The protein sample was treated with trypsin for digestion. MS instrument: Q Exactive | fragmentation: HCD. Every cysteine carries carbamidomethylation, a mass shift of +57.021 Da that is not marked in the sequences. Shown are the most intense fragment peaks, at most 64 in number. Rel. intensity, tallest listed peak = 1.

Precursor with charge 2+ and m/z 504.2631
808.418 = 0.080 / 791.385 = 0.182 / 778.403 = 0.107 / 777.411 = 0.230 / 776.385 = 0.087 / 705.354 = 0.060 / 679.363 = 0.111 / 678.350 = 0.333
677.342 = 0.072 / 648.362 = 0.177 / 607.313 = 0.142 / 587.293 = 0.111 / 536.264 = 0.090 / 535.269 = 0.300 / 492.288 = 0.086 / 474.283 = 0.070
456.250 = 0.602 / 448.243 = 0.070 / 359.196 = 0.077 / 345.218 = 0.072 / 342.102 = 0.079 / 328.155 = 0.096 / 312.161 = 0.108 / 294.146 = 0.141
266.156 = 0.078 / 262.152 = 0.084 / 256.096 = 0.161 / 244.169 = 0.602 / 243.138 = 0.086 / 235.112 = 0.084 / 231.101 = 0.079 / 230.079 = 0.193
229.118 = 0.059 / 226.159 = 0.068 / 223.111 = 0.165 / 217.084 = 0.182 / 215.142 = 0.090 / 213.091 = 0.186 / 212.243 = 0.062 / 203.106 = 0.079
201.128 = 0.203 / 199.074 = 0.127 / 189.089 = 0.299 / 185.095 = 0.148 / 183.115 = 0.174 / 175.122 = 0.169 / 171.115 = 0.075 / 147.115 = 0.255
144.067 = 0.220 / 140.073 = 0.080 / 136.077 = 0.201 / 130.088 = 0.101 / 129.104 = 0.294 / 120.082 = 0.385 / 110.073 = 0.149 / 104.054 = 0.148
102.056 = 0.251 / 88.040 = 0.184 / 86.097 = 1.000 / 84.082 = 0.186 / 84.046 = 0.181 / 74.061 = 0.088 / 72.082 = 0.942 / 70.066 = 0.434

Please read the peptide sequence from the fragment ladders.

A neutral mass of 1006.512 Da follows from the precursor at m/z 504.2631 with charge 2+.

y series, C-terminal residue first, counted from water plus a proton (19.018):
y1 147.115: +128.097 = K
y2 244.169: +97.054 = P
y3 345.218: +101.049 = T
y4 492.288: +147.070 = F
y5 607.313: +115.025 = D
y6 678.350: +71.037 = A
y7 777.411: +99.061 = V
Interval from the last y ion to the full peptide (MH+): 230.11 = tentatively E + T, or M + V, order unknown

Combined: [230.11 Da]VADFTPK. These steps give only the mass of each gap.

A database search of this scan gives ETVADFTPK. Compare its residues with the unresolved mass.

Gap 230.11 -> ET (230.090)
Its calculated mass is 1006.497 Da, and the precursor gives 1006.512.

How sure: 0.99
Assignments:
immonium P	70.066
immonium V	72.082
immonium T	74.061
immonium E-H2O	84.046
immonium K-NH3	84.082
immonium D	88.040
a1	102.056
immonium F	120.082
y1-H2O	129.104
y1-NH3	130.088
y1	147.115
a2	203.106
b2-H2O	213.091
y2-H2O	226.159
b2	231.101
y2	244.169
b3-H2O	312.161
y3	345.218
y4-H2O	474.283
y4	492.288
y5	607.313
y6	678.350
y7	777.411